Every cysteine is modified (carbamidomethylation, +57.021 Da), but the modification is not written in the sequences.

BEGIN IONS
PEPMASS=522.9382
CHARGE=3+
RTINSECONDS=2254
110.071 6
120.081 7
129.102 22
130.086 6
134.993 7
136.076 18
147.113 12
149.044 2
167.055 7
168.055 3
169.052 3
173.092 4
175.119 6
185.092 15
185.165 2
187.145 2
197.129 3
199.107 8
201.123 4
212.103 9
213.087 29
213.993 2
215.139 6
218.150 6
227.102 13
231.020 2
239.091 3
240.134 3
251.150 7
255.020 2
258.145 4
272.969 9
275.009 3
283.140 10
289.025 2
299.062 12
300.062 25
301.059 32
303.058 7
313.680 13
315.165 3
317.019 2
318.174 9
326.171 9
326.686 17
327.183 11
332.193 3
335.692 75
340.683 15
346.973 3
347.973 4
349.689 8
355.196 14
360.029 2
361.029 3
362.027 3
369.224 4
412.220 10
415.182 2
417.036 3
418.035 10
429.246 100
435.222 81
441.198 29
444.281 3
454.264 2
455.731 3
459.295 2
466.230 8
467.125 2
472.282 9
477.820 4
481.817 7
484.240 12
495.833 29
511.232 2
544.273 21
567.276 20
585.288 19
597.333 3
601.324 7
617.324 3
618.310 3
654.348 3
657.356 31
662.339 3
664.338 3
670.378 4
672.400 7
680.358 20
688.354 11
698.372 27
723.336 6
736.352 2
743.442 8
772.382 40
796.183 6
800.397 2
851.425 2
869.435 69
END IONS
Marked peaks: 129.102 = y(1)-H2O+; 130.086 = y(1)-NH3+; 147.113 = y(1)+; 185.092 = int PD-CO; 187.145 = int TI-CO; 197.129 = int TI-H2O; 199.107 = a(2)+; 201.123 = y(2)-NH3+; 212.103 = int PN; 213.087 = int PD; 215.139 = int TI; 218.150 = y(2)+; 227.102 = b(2)+; 240.134 = int EK-H2O; 258.145 = int EK; 283.140 = int PNA; 315.165 = y(3)-NH3+; 326.171 = int IPD; 332.193 = y(3)+; 340.683 = b(6)-H2O++; 349.689 = b(6)++; 355.196 = b(3)+; 412.220 = y(4)-NH3+; 429.246 = y(4)+; 435.222 = y(8)++; 441.198 = int PDID; 455.731 = b(8)++; 466.230 = b(4)-H2O+; 484.240 = b(4)+; 544.273 = y(5)+; 567.276 = b(5)-H2O+; 585.288 = b(5)+; 618.310 = b(11)++; 657.356 = y(6)+; 662.339 = y(12)-NH3++; 670.378 = a(6)+; 680.358 = b(6)-H2O+; 698.372 = b(6)+; 772.382 = y(7)+; 851.425 = y(8)-H2O+; 869.435 = y(8)+
Match: PEKETIPDIDPNAK (0.99)
Modifications: none
Monoisotopic mass: 1565.7937 Da
Precursor error: -0.6 ppm
Backbone bonds with an ion: 12 of 13
Species: Homo sapiens
Precursor neutral mass: 1565.793 Da
Order not fixed by the main ion series: P1-E2

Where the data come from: Sample organism: Homo sapiens. Fragmentation: HCD.